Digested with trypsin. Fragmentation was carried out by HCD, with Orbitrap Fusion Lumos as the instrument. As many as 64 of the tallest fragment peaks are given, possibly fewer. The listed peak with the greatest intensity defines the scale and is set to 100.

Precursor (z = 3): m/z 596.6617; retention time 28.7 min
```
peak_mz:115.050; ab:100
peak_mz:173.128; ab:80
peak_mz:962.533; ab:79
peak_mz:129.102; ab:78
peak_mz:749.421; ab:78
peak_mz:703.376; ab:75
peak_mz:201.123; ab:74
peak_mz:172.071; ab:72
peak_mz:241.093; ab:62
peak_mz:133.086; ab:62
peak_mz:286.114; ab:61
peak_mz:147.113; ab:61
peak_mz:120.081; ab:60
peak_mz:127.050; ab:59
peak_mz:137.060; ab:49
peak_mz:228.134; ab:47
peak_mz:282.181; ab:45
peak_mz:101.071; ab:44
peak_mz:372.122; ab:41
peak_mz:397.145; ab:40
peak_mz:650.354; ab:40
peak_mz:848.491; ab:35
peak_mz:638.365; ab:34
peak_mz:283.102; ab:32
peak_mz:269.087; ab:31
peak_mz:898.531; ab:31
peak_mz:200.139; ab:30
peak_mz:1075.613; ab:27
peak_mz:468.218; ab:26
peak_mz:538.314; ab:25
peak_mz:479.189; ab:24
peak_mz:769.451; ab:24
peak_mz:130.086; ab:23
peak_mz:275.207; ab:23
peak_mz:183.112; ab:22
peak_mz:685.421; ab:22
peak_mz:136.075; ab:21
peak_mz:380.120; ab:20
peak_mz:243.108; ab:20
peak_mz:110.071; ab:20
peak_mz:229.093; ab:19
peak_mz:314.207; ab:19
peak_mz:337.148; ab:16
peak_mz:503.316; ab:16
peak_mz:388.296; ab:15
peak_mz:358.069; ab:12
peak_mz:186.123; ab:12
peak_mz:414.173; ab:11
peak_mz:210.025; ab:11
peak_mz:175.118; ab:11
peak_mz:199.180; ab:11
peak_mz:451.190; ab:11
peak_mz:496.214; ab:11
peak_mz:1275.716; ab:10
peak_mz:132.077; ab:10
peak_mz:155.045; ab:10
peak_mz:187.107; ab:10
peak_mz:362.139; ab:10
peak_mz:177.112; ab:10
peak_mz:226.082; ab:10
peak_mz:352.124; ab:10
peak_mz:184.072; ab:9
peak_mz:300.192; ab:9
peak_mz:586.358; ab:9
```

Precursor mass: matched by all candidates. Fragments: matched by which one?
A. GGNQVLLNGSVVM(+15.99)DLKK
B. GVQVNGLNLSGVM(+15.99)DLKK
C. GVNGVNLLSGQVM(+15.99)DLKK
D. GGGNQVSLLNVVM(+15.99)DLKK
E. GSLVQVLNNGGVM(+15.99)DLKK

D, that is, GGGNQVSLLNVVM(+15.99)DLKK.

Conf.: almost certain
Peak labels:
| m/z | ion |
|---|---|
| 101.071 | Imm-Q |
| 115.050 | b2 |
| 129.102 | y1-H2O |
| 130.086 | y1-NH3 |
| 147.113 | y1 |
| 172.071 | b3 |
| 229.093 | int(GGN) |
| 269.087 | b4-NH3 |
| 275.207 | y2 |
| 282.181 | int(VSL-H2O) |
| 286.114 | b4 |
| 300.192 | int(VSL) |
| 314.207 | int(SLL) |
| 362.139 | int(VM(+15.99)D) |
| 388.296 | y3 |
| 397.145 | b5-NH3 |
| 414.173 | b5 |
| 496.214 | b6-NH3 |
| 503.316 | y4 |
| 538.314 | y9²⁺ |
| 586.358 | y5-CH4SO |
| 638.365 | y11²⁺ |
| 650.354 | y5 |
| 685.421 | y6-CH4SO |
| 749.421 | y6 |
| 848.491 | y7 |
| 898.531 | y8-CH4SO |
| 962.533 | y8 |
| 1075.613 | y9 |